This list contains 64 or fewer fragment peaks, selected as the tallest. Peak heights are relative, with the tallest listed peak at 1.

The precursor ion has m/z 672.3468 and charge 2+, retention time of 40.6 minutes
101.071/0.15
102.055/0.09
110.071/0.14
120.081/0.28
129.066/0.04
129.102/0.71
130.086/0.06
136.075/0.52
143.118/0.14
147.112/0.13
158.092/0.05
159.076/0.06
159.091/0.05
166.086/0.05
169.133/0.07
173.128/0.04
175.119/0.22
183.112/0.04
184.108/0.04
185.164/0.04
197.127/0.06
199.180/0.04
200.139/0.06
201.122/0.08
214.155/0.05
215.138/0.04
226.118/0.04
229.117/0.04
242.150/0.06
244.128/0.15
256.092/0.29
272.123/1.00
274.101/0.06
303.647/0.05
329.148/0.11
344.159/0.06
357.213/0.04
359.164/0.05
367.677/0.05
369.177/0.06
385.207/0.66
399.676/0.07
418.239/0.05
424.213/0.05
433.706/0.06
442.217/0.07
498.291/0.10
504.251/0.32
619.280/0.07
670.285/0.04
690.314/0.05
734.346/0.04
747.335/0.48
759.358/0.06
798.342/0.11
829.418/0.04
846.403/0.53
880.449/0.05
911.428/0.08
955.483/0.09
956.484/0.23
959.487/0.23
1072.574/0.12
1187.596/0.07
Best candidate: [Carbamidomethyl]-VDLIVGADGANSR
Chance of being right: 80%
Other contenders: VD[Carbamidomethyl]LIVGADGANSR [5%]
Too few site-determining ions to place the modification firmly.
Source protein: Geranylgeranyl diphosphate reductase, chloroplastic (PTTT1_LOCUS1495, A0A8J9T4A5); Residues: 91-103
Marked peaks for the leading candidate: 101.071 GA-CO internal, 129.066 GA internal, 129.102 a1, 158.092 y1-NH3, 175.119 y1, 201.122 DL-CO internal, 229.117 DL internal, 244.128 a2, 272.123 b2, 357.213 a3, 359.164 y3-NH3, 385.207 b3, 498.291 b4, 504.251 y5, 619.280 y6, 690.314 y7, 747.335 y8, 846.403 y9, 959.487 y10, 1072.574 y11, 1187.596 y12

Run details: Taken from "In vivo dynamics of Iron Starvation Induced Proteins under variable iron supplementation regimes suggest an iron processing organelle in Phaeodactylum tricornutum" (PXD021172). The analysed material came from Phaeodactylum tricornutum. Peptides were produced with trypsin as the protease. Instrument: Q Exactive Plus.